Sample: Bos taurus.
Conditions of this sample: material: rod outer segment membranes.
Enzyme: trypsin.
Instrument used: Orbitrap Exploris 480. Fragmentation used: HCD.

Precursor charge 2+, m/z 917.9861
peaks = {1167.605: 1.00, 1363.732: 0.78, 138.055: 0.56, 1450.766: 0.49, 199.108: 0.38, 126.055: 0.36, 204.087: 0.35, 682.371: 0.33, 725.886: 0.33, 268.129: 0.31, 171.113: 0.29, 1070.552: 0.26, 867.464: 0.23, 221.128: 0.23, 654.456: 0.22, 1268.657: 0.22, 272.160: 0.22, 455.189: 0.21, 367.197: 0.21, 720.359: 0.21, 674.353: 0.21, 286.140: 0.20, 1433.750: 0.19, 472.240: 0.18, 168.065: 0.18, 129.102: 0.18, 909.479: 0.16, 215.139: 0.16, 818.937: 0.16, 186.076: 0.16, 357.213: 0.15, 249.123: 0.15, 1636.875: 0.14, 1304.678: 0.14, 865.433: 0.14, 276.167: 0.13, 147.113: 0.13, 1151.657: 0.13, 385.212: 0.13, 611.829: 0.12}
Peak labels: y1-H2O (129.102) | y1 (147.113) | a2 (171.113) | b2 (199.108) | b3-H2O (268.129) | b3 (286.140) | a4 (357.213) | b4-H2O (367.197) | b4 (385.212) | b5 (472.240) | y11(2+) (682.371) | y12(2+) (725.886) | y14(2+) (818.937) | y15(2+) (867.464) | precursor-NH3(2+) (909.479) | y9 (1151.657) | b12 (1304.678) | y11 (1363.732) | y12-NH3 (1433.750) | y12 (1450.766) | y14 (1636.875)
Proposed peptide: TPSVSPDVTH(cam)LLQQQK
Posterior probability: 70%
Precursor neutral mass: 1833.958 Da